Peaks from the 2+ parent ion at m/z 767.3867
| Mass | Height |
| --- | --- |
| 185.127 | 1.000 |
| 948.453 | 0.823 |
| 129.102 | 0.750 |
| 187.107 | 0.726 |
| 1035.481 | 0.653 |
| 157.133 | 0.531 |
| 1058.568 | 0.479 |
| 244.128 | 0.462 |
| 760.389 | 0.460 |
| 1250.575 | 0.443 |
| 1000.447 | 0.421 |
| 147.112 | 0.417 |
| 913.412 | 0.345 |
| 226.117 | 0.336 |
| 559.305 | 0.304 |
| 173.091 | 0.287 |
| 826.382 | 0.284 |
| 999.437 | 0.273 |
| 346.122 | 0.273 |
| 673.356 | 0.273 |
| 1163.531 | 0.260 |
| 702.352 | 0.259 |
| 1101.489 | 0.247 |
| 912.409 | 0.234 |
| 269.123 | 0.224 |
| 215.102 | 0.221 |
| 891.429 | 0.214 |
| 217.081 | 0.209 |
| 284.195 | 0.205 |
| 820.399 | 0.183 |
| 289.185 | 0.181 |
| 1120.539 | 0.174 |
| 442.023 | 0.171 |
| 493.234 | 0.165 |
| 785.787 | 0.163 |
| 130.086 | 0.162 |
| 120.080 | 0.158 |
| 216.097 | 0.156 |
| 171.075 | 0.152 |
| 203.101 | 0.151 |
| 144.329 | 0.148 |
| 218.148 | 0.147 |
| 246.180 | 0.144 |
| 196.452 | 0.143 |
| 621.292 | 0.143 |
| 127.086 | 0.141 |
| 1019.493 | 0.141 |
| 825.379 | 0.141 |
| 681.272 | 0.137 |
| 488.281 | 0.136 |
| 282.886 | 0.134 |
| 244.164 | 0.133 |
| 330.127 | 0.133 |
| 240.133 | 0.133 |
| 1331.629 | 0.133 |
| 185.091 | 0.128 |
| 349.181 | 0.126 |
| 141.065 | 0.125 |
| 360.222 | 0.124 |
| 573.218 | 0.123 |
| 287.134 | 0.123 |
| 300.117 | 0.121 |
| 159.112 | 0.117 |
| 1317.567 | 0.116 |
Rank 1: AIVSGASGMSGQQAAAK (0.99)
Elemental formula: C62H108N20O23S
Calculated monoisotopic mass: 1532.7617 Da
Error: -1.9 ppm
Bonds covered: 13 of 16
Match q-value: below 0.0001
Protein match: YEATS domain-containing protein 2 (yeats2, A0A671Y4K0)
Neutral mass: 1532.759 Da
Peak labels:
ion	m/z
y1-H2O	129.102
y1-NH3	130.086
y1	147.112
a2	157.133
b2	185.127
int. SGA	216.097
y2	218.148
int. VSG-H2O	226.117
int. VSG	244.128
b3	284.195
y3	289.185
y4	360.222
y5	488.281
y7	673.356
y8	760.389
y9	891.429
y10	948.453
y11	1035.481
y13	1163.531
y14	1250.575
y15-H2O	1331.629

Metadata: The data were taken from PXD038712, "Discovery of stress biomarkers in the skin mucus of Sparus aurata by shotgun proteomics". The sample was prepared from Sparus aurata. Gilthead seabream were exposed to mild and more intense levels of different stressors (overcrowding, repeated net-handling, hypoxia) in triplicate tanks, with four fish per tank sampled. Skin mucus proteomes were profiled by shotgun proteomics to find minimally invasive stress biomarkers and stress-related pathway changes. Experimental condition: material: skin mucus; treatment: hypoxia. Digestion: trypsin. Run on Q Exactive.